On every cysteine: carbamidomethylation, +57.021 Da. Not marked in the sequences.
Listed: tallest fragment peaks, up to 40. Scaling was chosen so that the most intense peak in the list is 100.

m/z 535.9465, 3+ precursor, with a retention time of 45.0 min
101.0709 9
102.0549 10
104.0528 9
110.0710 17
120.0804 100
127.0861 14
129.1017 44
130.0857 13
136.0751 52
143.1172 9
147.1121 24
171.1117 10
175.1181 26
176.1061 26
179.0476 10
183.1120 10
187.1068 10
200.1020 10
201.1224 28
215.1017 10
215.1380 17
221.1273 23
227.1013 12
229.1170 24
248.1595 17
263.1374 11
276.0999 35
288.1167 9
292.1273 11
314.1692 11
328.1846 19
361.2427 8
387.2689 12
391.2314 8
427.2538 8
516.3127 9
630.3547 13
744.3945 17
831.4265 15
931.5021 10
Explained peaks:
102.05 Imm-E
136.08 Imm-Y
175.12 y1+
201.12 a2+
229.12 b2+
314.17 int. DVV
328.18 b3+
387.27 y3+
427.25 b4+
516.31 y4+
630.35 y5+
744.39 y6+
831.43 y7+
Possible sequences:
  IDVVYNASNNELVR - firm
Modifications: none
Elemental formula: C69H112N20O24
Calculated monoisotopic mass: 1604.8158 Da
Precursor mass error: +1.1 ppm
Bonds covered: 9 of 13
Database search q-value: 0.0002
Protein: 40S ribosomal protein S8 (LOC116305119, A0A6P8IUU3)
Position in protein: 79-92
Termini: one end was not made by the enzyme

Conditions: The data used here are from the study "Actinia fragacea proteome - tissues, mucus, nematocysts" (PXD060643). The sample was taken from Actinia fragacea. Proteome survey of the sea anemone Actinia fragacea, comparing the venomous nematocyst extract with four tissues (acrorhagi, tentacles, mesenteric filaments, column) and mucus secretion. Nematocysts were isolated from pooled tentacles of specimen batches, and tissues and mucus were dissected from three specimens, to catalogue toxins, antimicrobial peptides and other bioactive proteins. The proteins had been digested by trypsin. Data were collected on Q Exactive HF.